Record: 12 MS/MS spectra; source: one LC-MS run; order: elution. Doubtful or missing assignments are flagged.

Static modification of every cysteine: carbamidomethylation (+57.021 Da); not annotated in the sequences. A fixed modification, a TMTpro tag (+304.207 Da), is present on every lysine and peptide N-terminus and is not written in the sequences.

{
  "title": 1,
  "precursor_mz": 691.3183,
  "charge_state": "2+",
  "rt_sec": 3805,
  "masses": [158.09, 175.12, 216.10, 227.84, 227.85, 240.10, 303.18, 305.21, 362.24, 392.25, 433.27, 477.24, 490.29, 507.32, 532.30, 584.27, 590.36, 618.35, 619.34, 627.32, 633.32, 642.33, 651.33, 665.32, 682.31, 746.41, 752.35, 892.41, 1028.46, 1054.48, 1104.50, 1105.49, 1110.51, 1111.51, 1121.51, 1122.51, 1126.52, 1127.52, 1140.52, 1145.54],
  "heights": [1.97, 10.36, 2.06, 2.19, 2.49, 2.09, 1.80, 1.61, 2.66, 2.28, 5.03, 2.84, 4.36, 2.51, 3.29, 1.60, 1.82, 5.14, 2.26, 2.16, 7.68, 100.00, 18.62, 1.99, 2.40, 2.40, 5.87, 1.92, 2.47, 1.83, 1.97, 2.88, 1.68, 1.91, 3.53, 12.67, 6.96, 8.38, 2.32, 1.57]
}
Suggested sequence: SAS(ph)SSTSSQR (highly likely, 95%)
Formula: C44[13C]7H90N15[15N]2O25P
From protein: Oxysterol-binding protein-related protein 6 (OSBPL6, Q9BZF3)
Identified fragments:
175.12: y1
303.18: y2
477.24: y4
665.32: y6
752.35: y7
392.25: b1
158.09: y1-17
892.41: y9-98
532.30: b3-98
619.34: b4-98
642.33: precursor-98^2
682.31: precursor-18^2
216.10: internal SQ
305.21: intact tag

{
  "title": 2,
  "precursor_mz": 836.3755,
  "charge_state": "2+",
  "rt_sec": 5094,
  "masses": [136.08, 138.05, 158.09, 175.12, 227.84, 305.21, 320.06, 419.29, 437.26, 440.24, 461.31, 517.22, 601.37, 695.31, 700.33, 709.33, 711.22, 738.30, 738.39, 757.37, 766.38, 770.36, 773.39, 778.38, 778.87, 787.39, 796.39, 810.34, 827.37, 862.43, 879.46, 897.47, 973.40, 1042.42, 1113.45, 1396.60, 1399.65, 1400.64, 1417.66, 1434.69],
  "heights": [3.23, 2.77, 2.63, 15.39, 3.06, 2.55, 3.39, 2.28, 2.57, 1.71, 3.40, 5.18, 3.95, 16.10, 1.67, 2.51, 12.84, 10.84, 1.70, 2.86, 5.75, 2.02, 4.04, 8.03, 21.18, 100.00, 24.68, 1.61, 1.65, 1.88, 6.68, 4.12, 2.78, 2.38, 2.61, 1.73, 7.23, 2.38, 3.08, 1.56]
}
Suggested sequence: RAS(ph)YDYNQDR (almost certain, 99%)
Formula: C61[13C]7H104N19[15N]2O26P
From protein: Msx2-interacting protein (SPEN, Q96T58)
Identified fragments:
175.12: y1
695.31: y5
810.34: y6
973.40: y7
461.31: b1
158.09: y1-17
1042.42: y8-98
1113.45: y9-98
601.37: b3-98
879.46: b5-98
440.24: b5-98^2
1399.65: b9-98
700.33: b9-98^2
787.39: precursor-98^2
827.37: precursor-18^2
136.08: imm. Y
305.21: intact tag

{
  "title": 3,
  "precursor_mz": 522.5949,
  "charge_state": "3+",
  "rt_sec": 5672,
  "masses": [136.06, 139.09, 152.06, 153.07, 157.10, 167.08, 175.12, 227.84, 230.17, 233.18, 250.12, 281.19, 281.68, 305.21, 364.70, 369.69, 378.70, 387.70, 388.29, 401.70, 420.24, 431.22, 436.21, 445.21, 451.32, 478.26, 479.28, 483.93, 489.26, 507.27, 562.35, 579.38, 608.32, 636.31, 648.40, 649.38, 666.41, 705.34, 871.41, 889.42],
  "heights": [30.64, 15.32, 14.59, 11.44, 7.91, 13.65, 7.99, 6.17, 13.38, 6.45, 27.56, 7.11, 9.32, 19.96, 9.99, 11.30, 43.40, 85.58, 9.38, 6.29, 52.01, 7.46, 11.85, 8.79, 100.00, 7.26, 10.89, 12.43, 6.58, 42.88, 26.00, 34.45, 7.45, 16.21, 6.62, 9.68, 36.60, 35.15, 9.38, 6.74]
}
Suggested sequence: DSES(ph)PSQK (almost certain, 99%)
Formula: C50[13C]14H107N12[15N]4O26P
From protein: Treacle protein (TCOF1, Q13428)
Identified fragments:
451.32: y1
579.38: y2
666.41: y3
420.24: b1
507.27: b2
636.31: b3
562.35: y2-17
281.68: y2-17^2
648.40: y3-18
649.38: y3-17
489.26: b2-18
705.34: b4-98
889.42: b6-98
479.28: a2
608.32: a3
305.21: intact tag

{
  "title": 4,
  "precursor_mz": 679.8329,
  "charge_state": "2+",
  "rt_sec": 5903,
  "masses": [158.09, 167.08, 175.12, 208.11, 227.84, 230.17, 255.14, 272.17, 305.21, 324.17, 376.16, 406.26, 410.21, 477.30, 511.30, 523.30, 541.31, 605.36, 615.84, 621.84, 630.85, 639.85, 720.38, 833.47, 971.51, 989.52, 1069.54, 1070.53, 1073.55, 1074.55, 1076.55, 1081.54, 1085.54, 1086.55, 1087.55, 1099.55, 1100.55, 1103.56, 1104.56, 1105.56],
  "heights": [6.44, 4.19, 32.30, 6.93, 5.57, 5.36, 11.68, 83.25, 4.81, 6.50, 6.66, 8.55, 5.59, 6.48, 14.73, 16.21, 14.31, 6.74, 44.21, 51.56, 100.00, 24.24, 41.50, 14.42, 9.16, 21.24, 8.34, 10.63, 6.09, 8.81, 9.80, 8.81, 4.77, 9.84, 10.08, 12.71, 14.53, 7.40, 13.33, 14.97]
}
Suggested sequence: TAQDLSS(ph)PR (highly likely, 95%)
Formula: C47[13C]7H93N14[15N]2O22P
From protein: Probable ATP-dependent RNA helicase DDX20 (DDX20, Q9UHI6)
Identified fragments:
175.12: y1
272.17: y2
406.26: b1
477.30: b2
605.36: b3
720.38: b4
833.47: b5
158.09: y1-17
255.14: y2-17
541.31: y5-98
989.52: b7-98
630.85: precursor-98^2
305.21: intact tag

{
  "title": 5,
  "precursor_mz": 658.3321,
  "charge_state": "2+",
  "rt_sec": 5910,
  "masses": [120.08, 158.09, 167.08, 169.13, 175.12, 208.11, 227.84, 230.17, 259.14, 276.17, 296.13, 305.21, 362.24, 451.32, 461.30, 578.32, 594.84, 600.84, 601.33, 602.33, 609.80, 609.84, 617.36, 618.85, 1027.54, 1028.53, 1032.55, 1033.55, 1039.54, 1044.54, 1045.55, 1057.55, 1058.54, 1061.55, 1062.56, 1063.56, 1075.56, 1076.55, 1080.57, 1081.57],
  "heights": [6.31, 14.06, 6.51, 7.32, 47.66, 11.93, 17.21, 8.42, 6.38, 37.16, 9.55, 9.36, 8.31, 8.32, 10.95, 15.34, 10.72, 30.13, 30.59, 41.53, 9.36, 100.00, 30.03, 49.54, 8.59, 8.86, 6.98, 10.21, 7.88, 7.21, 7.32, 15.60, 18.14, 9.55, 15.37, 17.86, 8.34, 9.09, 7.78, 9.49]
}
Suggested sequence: GVSS(ph)PVETR (highly likely, 85%); GVS(ph)SPVETR (less likely, 15%)
Localization is not certain.
Formula: C46[13C]7H92N13[15N]2O21P
From protein: Protein bicaudal D homolog 1 (BICD1, Q96G01)
Identified fragments, assuming the first:
175.12: y1
276.17: y2
601.33: y5
362.24: b1
461.30: b2
158.09: y1-17
259.14: y2-17
617.36: b4-98
305.21: intact tag

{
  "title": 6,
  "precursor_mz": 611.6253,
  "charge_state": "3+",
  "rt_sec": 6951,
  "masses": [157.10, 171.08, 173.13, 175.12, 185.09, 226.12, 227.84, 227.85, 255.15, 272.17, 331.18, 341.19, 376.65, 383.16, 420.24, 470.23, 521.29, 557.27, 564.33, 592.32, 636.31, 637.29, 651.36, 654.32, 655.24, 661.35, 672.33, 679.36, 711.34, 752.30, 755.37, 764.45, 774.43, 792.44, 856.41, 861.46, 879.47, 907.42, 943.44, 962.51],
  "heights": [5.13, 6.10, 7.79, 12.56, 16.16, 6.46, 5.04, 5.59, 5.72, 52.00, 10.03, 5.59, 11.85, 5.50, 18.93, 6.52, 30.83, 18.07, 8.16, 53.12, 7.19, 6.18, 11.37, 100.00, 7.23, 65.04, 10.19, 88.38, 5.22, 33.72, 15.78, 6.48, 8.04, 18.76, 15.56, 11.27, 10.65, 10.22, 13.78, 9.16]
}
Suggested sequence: DTASLSTTPSES(ph)PR (almost certain, 99%)
Formula: C66[13C]7H123N18[15N]2O32P
From protein: Gephyrin (GPHN, Q9NQX3)
Identified fragments:
175.12: y1
272.17: y2
655.24: y5
752.30: y6
376.65: y6^2
420.24: b1
521.29: b2
592.32: b3
679.36: b4
792.44: b5
879.47: b6
255.15: y2-17
341.19: y3-98
470.23: y4-98
557.27: y5-98
654.32: y6-98
755.37: y7-98
856.41: y8-98
943.44: y9-98
661.35: b4-18
774.43: b5-18
861.46: b6-18
962.51: b7-18
564.33: a3
651.36: a4
764.45: a5
157.10: internal PS-28
185.09: internal PS

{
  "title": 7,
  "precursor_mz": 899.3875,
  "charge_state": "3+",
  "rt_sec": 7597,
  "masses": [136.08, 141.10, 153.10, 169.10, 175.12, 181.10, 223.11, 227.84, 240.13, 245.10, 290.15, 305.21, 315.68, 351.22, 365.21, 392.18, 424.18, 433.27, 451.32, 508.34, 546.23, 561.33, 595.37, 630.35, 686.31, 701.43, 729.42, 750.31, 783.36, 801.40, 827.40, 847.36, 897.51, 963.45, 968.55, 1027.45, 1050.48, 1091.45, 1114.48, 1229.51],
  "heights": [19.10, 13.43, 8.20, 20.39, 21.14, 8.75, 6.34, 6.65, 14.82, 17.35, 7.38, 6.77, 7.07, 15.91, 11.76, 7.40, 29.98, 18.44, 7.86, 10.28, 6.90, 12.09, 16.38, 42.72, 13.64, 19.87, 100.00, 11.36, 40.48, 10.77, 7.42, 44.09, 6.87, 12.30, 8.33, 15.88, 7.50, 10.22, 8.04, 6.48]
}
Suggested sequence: QQS(ph)VPAASSYDSPM(ox)PPSM(ox)EDR (almost certain, 99%)
Formula: C102[13C]7H172N27[15N]2O44PS2
From protein: Ankyrin repeat domain-containing protein 11 (ANKRD11, Q6UB99)
Identified fragments:
175.12: y1
290.15: y2
750.31: y6
847.36: y7
424.18: y7^2
1091.45: y9
546.23: y9^2
433.27: b1
561.33: b2
827.40: b4
686.31: y6-64
783.36: y7-64
392.18: y7-64^2
1027.45: y9-64
1114.48: y10-64
1229.51: y11-64
630.35: b3-98
729.42: b4-98
897.51: b6-98
968.55: b7-98
141.10: internal PA-28
169.10: internal PA
240.13: internal PAA
245.10: internal PM(ox)
136.08: imm. Y
305.21: intact tag

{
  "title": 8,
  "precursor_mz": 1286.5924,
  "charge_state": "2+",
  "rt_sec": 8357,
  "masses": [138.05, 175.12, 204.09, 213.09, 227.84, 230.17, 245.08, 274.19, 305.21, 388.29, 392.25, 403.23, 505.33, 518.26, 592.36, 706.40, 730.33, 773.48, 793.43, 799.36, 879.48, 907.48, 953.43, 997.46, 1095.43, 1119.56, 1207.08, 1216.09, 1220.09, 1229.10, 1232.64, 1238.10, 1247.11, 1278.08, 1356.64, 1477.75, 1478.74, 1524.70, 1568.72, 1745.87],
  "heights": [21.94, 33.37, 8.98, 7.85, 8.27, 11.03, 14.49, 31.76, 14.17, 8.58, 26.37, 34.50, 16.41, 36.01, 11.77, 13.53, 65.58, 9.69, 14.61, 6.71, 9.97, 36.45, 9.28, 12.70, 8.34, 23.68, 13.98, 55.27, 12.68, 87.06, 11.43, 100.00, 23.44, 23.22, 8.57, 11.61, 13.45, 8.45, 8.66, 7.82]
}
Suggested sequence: SLSNSNPDISGTPTS(ph)PDDEVR (almost certain, 99%)
Formula: C96[13C]7H168N27[15N]2O45P
From protein: Dedicator of cytokinesis protein 7 (DOCK7, Q96N67)
Identified fragments:
175.12: y1
274.19: y2
403.23: y3
518.26: y4
730.33: y6
1095.43: y9
392.25: b1
505.33: b2
592.36: b3
706.40: b4
793.43: b5
907.48: b6
1119.56: b8
1232.64: b9
1477.75: b12
799.36: y7-98
997.46: y9-98
879.48: a6
1278.08: precursor-17^2
213.09: internal PD
245.08: internal DE
305.21: intact tag
1478.74: b12 isotope

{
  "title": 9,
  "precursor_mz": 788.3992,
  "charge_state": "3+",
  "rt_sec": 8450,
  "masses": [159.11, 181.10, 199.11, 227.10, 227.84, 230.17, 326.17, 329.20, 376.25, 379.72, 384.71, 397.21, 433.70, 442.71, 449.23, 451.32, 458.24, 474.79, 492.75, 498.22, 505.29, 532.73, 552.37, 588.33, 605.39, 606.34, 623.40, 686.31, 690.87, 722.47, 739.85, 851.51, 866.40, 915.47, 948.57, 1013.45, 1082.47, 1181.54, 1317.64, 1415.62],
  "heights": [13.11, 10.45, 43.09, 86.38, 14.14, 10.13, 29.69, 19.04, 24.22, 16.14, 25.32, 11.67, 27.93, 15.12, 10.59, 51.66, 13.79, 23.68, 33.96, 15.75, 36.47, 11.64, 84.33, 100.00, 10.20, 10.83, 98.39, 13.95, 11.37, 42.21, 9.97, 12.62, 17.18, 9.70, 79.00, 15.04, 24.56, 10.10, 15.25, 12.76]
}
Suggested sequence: AET(ph)PTESVSEPEVATK (almost certain, 98%)
Formula: C86[13C]14H166N19[15N]4O39P
From protein: DNA ligase 1 (LIG1, P18858)
Identified fragments:
451.32: y1
552.37: y2
623.40: y3
722.47: y4
851.51: y5
948.57: y6
474.79: y6^2
376.25: b1
505.29: b2
686.31: b3
1013.45: b6
1415.62: b10
605.39: y3-18
588.33: b3-98
866.40: b5-18
915.47: b6-98
1082.47: b7-18
1181.54: b8-18
1317.64: b10-98
181.10: internal PT-18
199.11: internal PT
227.10: internal EP
326.17: internal PEV
397.21: internal PEVA

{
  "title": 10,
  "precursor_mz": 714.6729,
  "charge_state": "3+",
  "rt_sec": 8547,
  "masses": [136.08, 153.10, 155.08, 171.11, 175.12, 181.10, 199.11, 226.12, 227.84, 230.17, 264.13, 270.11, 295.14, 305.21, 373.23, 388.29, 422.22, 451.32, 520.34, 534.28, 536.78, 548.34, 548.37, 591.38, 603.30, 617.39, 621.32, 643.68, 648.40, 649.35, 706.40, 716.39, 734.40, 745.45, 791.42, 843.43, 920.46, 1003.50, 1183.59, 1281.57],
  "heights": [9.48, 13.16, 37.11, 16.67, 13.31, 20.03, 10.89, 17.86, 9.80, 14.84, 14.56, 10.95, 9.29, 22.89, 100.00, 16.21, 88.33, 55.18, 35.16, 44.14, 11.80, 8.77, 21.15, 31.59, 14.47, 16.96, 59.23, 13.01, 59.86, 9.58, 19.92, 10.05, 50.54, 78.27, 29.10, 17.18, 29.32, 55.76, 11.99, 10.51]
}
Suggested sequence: GGDSIGET(ph)PTPGAS(ph)K (highly likely, 95%)
Formula: C72[13C]14H144N18[15N]4O36P2
From protein: Splicing factor 3B subunit 1 (SF3B1, O75533)
Identified fragments:
451.32: y1
843.43: y5
422.22: y5^2
534.28: b3
621.32: b4
734.40: b5
791.42: b6
920.46: b7
520.34: y2-98
591.38: y3-98
648.40: y4-98
745.45: y5-98
373.23: y5-98^2
603.30: b4-18
716.39: b5-18
1003.50: b8-98
1281.57: b10-18
706.40: a5
155.08: internal PG
171.11: internal IG
181.10: internal PT-18
199.11: internal PT
226.12: internal PGA
305.21: intact tag

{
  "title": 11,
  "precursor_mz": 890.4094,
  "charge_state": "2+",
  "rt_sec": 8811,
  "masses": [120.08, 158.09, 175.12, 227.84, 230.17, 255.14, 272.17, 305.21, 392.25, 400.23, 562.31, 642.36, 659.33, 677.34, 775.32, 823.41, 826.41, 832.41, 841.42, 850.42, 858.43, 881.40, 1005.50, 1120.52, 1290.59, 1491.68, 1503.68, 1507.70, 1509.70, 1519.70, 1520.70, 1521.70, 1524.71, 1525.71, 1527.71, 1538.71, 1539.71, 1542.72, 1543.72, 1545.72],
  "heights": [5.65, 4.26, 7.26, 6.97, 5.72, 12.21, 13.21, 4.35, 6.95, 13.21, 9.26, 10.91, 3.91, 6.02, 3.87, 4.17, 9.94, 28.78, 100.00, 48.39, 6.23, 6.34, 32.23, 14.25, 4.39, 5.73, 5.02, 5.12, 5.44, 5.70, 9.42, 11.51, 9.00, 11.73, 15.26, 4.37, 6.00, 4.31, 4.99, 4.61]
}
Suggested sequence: SS(ph)TDFSELEQPR (about even, 55%); SST(ph)DFSELEQPR (about even, 45%)
Localization is not certain.
From protein: Leucine zipper protein 1 (LUZP1, Q86V48)
Identified fragments, assuming the first:
175.12: y1
272.17: y2
400.23: y3
642.36: y5
858.43: y7
1005.50: y8
1120.52: y9
392.25: b1
775.32: b4
158.09: y1-17
255.14: y2-17
1290.59: y11-98
562.31: b3-98
677.34: b4-98
841.42: precursor-98^2
881.40: precursor-18^2
120.08: imm. F
305.21: intact tag

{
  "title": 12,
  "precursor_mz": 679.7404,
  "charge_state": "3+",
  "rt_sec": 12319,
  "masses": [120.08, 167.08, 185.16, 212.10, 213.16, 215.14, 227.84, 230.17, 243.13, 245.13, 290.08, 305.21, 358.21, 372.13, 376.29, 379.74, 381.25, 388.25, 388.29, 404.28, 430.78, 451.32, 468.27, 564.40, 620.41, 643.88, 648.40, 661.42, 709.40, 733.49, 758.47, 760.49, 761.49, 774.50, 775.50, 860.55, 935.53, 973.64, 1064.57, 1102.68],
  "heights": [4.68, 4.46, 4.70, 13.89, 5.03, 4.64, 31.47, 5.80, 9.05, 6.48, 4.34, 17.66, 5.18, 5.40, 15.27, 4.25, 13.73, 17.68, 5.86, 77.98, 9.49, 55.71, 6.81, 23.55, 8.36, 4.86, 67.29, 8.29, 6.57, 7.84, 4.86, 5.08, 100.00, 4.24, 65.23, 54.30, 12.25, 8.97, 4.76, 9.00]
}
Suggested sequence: VPFLVLECPNLK (almost certain, 99%)
Formula: C83[13C]14H159N17[15N]4O23S
From protein: Oligosaccharyltransferase complex subunit OSTC (OSTC, Q9NRP0)
Identified fragments:
451.32: y1
564.40: y2
775.50: y4
388.25: y4^2
935.53: y5
468.27: y5^2
1064.57: y6
404.28: b1
648.40: b3
761.49: b4
860.55: b5
973.64: b6
1102.68: b7
661.42: y3-17
758.47: y4-17
379.74: y4-17^2
376.29: a1
620.41: a3
733.49: a4
185.16: internal LV-28
212.10: internal PN
213.16: internal LV
215.14: internal LE-28
243.13: internal LE
245.13: internal PF
290.08: internal EC
358.21: internal PFL
372.13: internal CPN
120.08: imm. F
305.21: intact tag

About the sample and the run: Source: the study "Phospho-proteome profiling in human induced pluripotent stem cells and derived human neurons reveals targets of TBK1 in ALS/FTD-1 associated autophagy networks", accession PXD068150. Sample: Homo sapiens. Recorded for this sample: method: TMTpro 18-plex, Orbitrap HCD MS2. Protease for the digest: trypsin. Fragmentation used: HCD.